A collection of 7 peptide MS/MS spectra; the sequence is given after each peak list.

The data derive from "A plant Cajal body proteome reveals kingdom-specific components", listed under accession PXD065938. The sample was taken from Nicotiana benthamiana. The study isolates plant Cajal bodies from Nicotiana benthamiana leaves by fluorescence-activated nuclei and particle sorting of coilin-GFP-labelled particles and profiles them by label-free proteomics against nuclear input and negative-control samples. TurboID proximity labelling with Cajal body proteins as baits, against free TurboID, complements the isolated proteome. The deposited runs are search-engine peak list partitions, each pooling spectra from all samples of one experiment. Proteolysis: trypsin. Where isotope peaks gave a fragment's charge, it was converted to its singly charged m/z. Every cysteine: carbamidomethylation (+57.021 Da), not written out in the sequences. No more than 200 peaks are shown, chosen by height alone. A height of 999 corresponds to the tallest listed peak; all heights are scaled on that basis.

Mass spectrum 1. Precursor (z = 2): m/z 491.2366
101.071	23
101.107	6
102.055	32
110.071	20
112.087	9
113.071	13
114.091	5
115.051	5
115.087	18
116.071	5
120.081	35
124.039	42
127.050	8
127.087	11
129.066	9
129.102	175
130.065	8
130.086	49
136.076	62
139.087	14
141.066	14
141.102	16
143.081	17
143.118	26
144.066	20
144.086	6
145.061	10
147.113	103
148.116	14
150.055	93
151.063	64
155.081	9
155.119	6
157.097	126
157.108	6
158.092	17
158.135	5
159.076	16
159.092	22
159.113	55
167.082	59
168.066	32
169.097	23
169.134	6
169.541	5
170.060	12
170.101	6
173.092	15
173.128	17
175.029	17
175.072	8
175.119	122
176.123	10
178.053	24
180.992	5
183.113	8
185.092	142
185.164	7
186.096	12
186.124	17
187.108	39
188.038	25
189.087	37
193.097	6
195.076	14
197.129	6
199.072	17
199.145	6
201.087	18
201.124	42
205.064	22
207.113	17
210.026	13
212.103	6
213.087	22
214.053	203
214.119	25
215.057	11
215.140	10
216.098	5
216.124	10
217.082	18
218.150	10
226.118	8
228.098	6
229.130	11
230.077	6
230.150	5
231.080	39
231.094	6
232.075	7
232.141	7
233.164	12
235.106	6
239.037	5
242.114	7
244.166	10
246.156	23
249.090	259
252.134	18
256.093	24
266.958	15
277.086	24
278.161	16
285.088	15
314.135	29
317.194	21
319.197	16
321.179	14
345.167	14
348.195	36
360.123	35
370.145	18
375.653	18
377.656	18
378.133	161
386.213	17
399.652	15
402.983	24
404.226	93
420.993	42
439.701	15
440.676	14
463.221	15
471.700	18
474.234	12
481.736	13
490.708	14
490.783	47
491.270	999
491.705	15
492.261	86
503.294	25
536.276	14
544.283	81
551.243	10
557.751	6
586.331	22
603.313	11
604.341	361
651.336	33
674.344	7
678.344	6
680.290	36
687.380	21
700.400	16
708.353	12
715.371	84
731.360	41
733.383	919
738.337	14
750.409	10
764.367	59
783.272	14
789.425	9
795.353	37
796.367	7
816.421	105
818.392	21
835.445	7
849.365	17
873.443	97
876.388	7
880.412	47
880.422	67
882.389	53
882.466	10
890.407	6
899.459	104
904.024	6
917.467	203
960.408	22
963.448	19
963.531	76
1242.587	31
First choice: TM(+15.99)ELSSAAR
Estimated confidence: high, 99%
Intensity explained: 35%
Order taken from the database: L4-S5
Fragment annotation:
- imm. E, 102.055
- imm. R-17, 112.087
- y1-18, 157.108
- y1-17, 158.092
- y1, 175.119
- y1 iso1, 176.123
- b2-64, 185.092
- b2-64 iso1, 186.096
- y2-17, 229.130
- b2-18, 231.080
- y2, 246.156
- b2, 249.090
- b3-64, 314.135
- y3, 317.194
- b3-18, 360.123
- b3, 378.133
- y4-18, 386.213
- y4, 404.226
- y5-17, 474.234
- y6-18, 586.331
- y6, 604.341
- y7-18, 715.371
- y7, 733.383
- y8-64, 816.421
- y8, 880.422

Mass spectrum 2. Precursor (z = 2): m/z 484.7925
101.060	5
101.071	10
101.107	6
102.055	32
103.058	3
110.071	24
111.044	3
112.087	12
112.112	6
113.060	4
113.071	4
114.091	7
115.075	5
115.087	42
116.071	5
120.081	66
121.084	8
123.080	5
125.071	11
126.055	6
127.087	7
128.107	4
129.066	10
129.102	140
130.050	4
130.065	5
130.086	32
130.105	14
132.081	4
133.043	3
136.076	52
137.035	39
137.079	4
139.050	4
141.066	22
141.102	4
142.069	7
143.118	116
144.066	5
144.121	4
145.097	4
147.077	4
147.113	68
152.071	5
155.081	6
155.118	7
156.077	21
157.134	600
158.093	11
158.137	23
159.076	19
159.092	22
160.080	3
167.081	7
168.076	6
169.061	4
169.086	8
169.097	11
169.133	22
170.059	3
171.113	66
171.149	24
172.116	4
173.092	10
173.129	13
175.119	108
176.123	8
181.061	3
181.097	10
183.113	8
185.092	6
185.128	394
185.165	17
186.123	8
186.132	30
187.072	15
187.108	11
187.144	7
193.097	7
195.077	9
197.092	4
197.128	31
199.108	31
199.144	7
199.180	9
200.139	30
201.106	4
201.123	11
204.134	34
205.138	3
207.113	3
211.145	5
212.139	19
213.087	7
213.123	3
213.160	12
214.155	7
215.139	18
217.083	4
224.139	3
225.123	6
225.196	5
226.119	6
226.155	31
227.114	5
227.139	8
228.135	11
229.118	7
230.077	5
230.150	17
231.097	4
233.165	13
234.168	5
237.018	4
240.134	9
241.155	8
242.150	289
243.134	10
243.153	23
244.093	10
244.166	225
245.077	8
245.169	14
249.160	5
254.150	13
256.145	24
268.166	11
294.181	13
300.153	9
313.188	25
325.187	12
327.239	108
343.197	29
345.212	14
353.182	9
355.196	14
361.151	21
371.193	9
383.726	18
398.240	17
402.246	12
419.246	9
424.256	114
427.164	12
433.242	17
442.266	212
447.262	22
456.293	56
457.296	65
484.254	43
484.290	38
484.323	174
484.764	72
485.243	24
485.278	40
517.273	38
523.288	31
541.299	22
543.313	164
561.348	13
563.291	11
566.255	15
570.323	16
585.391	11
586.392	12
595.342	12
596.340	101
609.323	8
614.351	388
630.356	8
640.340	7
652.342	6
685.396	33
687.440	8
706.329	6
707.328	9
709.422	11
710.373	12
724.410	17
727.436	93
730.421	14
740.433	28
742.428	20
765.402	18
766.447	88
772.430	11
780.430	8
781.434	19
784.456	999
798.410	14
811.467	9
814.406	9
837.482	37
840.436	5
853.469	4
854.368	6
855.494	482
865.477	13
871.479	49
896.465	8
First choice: LAGLATPTPK
Estimated confidence: high, 99%
Intensity explained: 66%
Order taken from the database: none
Fragment annotation:
- internal AG-28, 101.071
- imm. K, 101.107
- internal AG, 129.066
- y1-18, 129.102
- y1-17, 130.086
- internal GL-28, 143.118
- internal GL-28 iso1, 144.121
- internal AT-28, 145.097
- y1, 147.113
- internal AT-18, 155.081
- a2, 157.134
- a2 iso1, 158.137
- internal GL, 171.113
- internal GL iso1, 172.116
- internal AT, 173.092
- internal TP-18, 181.097
- b2, 185.128
- b2 iso1, 186.132
- internal TP, 199.108
- a3, 214.155
- b3-18, 224.139
- y2-18, 226.155
- y2-17, 227.139
- b3, 242.150
- b3 iso1, 243.153
- y2, 244.166
- y2 iso1, 245.169
- internal TPT, 300.153
- internal AGLA, 313.188
- internal GLAT, 343.197
- y3, 345.212
- internal ATPT, 371.193
- y8-18^2+, 383.726
- y9-18^2+, 419.246
- y4-18, 424.256
- y4, 442.266
- y5, 543.313
- y6-18, 596.340
- y6, 614.351
- y7-18, 709.422
- y7, 727.436
- y8-18, 766.447
- y8, 784.456
- y9-18, 837.482
- y9, 855.494

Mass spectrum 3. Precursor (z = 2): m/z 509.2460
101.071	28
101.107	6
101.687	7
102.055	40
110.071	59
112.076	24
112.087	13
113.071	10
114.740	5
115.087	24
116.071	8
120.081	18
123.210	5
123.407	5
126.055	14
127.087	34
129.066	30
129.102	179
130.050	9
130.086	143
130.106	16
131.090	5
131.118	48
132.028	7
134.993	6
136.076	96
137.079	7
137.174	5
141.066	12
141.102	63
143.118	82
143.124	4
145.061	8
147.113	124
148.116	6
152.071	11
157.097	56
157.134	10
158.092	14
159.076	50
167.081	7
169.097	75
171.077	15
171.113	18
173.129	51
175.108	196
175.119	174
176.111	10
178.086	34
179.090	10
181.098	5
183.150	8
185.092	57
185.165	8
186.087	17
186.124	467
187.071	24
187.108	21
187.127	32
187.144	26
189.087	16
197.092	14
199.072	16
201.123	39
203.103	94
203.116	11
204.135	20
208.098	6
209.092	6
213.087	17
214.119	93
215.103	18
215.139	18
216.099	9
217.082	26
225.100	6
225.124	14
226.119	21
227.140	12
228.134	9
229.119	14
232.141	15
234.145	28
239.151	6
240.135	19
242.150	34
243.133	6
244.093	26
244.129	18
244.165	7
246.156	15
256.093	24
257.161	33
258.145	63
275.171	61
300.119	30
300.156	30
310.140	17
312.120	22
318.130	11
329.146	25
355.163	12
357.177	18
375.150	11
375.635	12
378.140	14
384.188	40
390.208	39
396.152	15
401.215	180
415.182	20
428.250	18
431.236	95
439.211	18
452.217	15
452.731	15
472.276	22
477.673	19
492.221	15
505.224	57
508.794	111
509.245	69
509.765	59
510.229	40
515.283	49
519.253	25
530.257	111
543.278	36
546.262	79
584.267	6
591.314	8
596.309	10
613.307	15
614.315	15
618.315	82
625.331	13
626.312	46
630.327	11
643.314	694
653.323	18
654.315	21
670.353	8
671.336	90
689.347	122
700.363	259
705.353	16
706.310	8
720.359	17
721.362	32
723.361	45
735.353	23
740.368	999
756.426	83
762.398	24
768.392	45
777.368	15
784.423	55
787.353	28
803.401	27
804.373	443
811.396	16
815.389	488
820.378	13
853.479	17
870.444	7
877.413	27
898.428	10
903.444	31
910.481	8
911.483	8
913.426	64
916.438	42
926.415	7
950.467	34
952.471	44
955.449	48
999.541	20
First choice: TTDGLEPER
Estimated confidence: high, 99%
Intensity explained: 22%
Order taken from the database: P7-E8
Fragment annotation:
- imm. E, 102.055
- imm. R-17, 112.087
- y1-17, 158.092
- a2, 175.108
- y1, 175.119
- a2 iso1, 176.111
- b2-18, 185.092
- b2, 203.103
- b3-18, 300.119
- internal GLE, 300.156
- b3, 318.130
- b4, 375.150
- y3-17, 384.188
- y3, 401.215
- internal DGLE, 415.182
- precursor^2+, 509.245
- y4, 530.257
- y5-18, 625.331
- y5-17, 626.312
- y6, 700.363
- y7, 815.389
- y8-18, 898.428
- y8, 916.438

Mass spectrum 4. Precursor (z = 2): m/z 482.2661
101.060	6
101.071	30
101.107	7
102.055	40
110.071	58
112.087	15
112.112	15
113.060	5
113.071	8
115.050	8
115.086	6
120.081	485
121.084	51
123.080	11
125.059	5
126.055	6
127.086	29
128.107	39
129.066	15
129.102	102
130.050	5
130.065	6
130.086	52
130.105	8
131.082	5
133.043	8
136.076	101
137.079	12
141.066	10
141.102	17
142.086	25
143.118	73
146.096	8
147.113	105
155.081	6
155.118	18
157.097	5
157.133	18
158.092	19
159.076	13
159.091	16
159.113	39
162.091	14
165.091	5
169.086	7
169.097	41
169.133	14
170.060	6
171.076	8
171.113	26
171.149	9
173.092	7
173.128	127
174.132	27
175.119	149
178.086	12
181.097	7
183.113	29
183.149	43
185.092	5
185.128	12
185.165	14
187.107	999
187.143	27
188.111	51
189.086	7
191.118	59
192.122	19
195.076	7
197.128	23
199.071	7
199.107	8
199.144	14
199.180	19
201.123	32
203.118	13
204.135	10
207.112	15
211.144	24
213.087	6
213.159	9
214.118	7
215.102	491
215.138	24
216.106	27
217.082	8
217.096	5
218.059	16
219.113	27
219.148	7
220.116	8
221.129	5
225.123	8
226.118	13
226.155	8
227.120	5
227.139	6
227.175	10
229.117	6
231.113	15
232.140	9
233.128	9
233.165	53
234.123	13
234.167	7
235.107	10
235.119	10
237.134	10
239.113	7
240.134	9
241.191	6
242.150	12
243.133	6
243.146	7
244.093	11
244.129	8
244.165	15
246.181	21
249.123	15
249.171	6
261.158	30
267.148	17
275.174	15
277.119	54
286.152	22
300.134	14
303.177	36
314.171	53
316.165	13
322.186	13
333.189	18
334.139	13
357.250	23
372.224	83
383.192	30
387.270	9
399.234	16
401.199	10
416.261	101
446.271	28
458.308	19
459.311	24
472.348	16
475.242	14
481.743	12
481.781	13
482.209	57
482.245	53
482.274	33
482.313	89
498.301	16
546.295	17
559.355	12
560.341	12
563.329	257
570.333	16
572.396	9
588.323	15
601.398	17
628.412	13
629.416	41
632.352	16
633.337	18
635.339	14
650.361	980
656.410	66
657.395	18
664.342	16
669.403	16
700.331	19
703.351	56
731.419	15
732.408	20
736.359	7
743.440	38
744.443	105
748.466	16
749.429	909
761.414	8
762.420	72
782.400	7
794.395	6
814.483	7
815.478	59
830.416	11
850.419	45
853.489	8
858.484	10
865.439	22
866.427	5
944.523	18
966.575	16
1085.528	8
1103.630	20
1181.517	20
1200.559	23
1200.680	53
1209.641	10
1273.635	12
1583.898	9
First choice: DVVSFLQR
Estimated confidence: high, 99%
Intensity explained: 58%
Order taken from the database: D1-V2
Fragment annotation:
- imm. Q, 101.071
- imm. R-17, 112.087
- imm. F, 120.081
- imm. F iso1, 121.084
- y1-17, 158.092
- internal VV-28, 171.149
- y1, 175.119
- a2, 187.107
- a2 iso1, 188.111
- internal VV, 199.144
- internal SF-28, 207.112
- b2, 215.102
- b2 iso1, 216.106
- internal SF-18, 217.096
- internal FL-28, 233.165
- internal FL-28 iso1, 234.167
- internal SF, 235.107
- internal LQ, 242.150
- internal FL, 261.158
- y2-17, 286.152
- y2, 303.177
- b3, 314.171
- b4-18, 383.192
- y3-17, 399.234
- b4, 401.199
- y3, 416.261
- y4, 563.329
- y5-18, 632.352
- y5-17, 633.337
- y5, 650.361
- y6-18, 731.419
- y6-17, 732.408
- y6, 749.429

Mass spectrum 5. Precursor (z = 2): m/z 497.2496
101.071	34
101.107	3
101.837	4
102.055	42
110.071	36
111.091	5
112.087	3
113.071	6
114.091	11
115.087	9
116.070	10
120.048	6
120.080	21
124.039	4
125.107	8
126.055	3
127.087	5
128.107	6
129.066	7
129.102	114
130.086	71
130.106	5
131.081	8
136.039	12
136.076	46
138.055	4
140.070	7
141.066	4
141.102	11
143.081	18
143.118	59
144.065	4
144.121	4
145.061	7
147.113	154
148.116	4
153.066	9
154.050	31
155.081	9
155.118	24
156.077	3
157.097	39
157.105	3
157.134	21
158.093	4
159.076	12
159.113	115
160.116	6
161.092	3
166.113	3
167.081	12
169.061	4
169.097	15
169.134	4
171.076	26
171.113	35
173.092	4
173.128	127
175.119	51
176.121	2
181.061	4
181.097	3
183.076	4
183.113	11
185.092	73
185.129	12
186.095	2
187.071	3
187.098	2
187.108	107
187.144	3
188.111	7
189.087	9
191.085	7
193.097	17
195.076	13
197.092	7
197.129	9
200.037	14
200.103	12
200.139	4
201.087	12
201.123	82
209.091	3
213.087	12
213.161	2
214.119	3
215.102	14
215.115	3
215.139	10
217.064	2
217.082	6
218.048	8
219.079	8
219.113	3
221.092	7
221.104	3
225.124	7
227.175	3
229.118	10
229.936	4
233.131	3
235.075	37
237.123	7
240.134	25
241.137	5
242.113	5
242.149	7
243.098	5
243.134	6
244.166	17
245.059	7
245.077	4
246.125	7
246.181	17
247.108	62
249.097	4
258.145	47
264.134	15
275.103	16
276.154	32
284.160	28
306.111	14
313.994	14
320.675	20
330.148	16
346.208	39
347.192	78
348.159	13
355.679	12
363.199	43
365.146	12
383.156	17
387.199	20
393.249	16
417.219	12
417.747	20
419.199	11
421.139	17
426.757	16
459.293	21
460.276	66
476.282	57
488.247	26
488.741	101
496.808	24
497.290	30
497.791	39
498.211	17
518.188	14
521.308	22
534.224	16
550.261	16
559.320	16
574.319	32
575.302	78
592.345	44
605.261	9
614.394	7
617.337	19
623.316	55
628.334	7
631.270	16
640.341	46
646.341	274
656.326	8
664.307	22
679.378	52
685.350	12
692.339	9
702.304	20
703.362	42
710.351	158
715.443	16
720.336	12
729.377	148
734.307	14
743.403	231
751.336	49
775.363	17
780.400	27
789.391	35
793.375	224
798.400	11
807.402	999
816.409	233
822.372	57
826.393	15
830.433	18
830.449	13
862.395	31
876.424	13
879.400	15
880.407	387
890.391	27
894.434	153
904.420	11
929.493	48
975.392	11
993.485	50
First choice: LSM(+15.99)ADIAEK
Estimated confidence: high, 99%
Intensity explained: 37%
Order taken from the database: none
Fragment annotation:
- imm. K, 101.107
- imm. E, 102.055
- y1-18, 129.102
- y1-17, 130.086
- y1-18 iso1, 130.106
- y1, 147.113
- y1 iso1, 148.116
- a2, 173.128
- b2-18, 183.113
- b2, 201.123
- y2-18, 258.145
- y2, 276.154
- b3-64, 284.160
- internal SM(+15.99)A, 306.111
- b3-18, 330.148
- y3, 347.192
- b3, 348.159
- b4, 419.199
- internal SM(+15.99)AD, 421.139
- y4, 460.276
- precursor-18^2+, 488.247
- precursor-17^2+, 488.741
- b5, 534.224
- y5, 575.302
- y6-18, 628.334
- y6, 646.341
- y7-64, 729.377
- y7-18, 775.363
- y7, 793.375
- y8-64, 816.409
- y8-18, 862.395
- y8, 880.407
- precursor, 993.485

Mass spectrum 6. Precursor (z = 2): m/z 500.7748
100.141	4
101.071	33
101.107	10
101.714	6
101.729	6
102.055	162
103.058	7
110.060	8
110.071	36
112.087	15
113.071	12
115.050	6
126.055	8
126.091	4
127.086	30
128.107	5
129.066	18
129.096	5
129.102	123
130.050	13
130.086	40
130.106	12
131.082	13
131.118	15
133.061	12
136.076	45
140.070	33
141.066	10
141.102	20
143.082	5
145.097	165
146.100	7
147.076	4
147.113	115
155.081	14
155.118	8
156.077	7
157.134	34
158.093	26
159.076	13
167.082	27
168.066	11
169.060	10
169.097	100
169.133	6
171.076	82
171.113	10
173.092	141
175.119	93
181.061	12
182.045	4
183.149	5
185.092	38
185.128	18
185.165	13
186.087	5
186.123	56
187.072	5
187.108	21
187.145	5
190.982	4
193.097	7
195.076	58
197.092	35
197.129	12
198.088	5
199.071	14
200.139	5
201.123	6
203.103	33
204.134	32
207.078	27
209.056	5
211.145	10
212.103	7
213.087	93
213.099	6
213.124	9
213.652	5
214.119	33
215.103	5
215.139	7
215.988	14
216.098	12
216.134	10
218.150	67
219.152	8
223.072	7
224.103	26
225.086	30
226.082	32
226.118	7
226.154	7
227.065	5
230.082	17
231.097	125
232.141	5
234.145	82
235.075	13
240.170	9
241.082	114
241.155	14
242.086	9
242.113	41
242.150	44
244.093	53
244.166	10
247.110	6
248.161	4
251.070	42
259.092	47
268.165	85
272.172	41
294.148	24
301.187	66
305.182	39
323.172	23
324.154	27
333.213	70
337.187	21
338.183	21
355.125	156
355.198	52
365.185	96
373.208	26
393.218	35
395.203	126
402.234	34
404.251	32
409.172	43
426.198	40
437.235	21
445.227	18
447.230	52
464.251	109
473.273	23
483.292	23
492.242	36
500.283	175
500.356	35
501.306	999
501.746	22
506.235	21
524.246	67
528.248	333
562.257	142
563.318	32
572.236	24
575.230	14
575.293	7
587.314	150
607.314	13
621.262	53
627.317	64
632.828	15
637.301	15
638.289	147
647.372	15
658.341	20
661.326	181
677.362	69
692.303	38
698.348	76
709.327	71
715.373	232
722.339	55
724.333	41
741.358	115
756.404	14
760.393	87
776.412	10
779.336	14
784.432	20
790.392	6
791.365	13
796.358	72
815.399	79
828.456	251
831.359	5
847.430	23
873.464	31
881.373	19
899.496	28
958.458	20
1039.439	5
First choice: TAIQNATGPK
Estimated confidence: high, 98%
Intensity explained: 19%
Order taken from the database: none
Fragment annotation:
- imm. Q, 101.071
- imm. K, 101.107
- y1-18, 129.102
- y1-17, 130.086
- y1-18 iso1, 130.106
- a2, 145.097
- a2 iso1, 146.100
- y1, 147.113
- b2-18, 155.081
- b2, 173.092
- y2-18, 226.154
- y2, 244.166
- b3-18, 268.165
- y3, 301.187
- y4, 402.234
- y5, 473.273
- y6, 587.314
- y7-17, 698.348
- y7, 715.373
- y8, 828.456
- y9, 899.496

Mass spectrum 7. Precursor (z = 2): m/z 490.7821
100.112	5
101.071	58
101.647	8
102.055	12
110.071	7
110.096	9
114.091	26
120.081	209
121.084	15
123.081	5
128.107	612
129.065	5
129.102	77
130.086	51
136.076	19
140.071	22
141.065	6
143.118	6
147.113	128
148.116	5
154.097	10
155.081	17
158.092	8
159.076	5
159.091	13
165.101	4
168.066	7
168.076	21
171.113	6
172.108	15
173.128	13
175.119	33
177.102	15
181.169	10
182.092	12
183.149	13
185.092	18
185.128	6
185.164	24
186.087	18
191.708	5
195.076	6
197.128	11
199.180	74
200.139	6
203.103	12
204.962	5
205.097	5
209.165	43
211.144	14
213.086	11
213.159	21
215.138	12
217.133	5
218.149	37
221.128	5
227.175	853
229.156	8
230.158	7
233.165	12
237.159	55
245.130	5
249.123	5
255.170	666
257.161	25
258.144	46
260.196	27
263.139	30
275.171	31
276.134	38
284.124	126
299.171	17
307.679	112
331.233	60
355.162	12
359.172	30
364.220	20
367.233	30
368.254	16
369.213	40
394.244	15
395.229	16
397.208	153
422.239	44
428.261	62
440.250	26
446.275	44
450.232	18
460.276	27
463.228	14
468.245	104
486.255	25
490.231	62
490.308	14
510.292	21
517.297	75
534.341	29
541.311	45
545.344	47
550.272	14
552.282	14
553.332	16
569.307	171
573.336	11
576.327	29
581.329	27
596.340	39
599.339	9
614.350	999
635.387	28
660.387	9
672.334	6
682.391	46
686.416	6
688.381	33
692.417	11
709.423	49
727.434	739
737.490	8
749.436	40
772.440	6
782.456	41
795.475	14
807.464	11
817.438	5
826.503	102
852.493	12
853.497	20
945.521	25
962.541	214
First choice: QGLIFFQK
Estimated confidence: fairly high, 90%
Intensity explained: 15%
Order taken from the database: none
Fragment annotation:
- a1, 101.071
- imm. F, 120.081
- imm. F iso1, 121.084
- y1-18, 129.102
- y1-17, 130.086
- y1, 147.113
- y1 iso1, 148.116
- a2, 158.092
- b2-18, 168.076
- b2, 186.087
- y2-18, 257.161
- y2-17, 258.144
- y2, 275.171
- b3, 299.171
- b4-18, 394.244
- b4-17, 395.229
- y3, 422.239
- b5-18, 541.311
- y4-17, 552.282
- y4, 569.307
- y5, 682.391
- b6-18, 688.381
- y6, 795.475
- y7, 852.493